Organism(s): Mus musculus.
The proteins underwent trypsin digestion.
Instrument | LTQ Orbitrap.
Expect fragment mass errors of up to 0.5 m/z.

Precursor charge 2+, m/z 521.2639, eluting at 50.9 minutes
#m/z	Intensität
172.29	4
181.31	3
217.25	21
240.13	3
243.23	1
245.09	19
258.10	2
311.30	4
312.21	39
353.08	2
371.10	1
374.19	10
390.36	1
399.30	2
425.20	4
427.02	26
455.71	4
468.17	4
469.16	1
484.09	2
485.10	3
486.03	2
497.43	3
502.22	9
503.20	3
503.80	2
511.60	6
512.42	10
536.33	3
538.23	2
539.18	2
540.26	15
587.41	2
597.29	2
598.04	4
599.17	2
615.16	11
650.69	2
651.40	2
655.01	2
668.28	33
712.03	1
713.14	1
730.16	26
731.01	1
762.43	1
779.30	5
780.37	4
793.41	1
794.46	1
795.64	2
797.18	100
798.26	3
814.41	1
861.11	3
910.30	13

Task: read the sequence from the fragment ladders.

The precursor sits at m/z 521.2639 with charge 2+, so the neutral mass is 1040.513 Da.

From a start of water plus a proton (19.018), the y ions read from the C-terminal end:
y(n) 181.31: +162.29 = a stretch that the mass alone does not identify
y(n) 312.21: +130.90 = M
y(n) 427.02: +114.81 = D
y(n) 540.26: +113.24 = L/I
y(n) 668.28: +128.02 = K/Q
y(n) 797.18: +128.90 = E
y(n) 910.30: +113.12 = L/I
The whole peptide (MH+) lies 131.22 above the last y ion, matching M

Stepping through the b ions from the N-terminus, beginning from a proton (1.007):
b2 245.09: +244.08 = tentatively D + E, or F + P, or L/I + M, or M(+15.99) + P, order unknown
b3 374.19: +129.10 = E
b4 502.22: +128.03 = K/Q
b5 615.16: +112.94 = L/I
b6 730.16: +115.00 = D
The whole peptide (MH+ - H2O) lies 293.35 above the last b ion, matching tentatively H + R, order unknown

These singly charged ions give only part of the sequence: MLE(K/Q)LDM<gap 162.29>. L is written for L/I.

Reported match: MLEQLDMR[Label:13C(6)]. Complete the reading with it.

- R[Label:13C(6)]: calculated 162.121, observed 162.29
The peptide's calculated mass is 1040.509 Da.

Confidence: firm
Fragment matches: 181.31: y1; 217.25: a2; 245.09: b2; 312.21: y2; 374.19: b3; 427.02: y3; 455.71: y7++; 485.10: b4-NH3; 502.22: b4; 503.20: b4 isotope; 512.42: prec-H2O++; 540.26: y4; 597.29: b5-H2O; 615.16: b5; 668.28: y5; 730.16: b6; 731.01: b6 isotope; 779.30: y6-H2O; 797.18: y6; 798.26: y6 isotope; 910.30: y7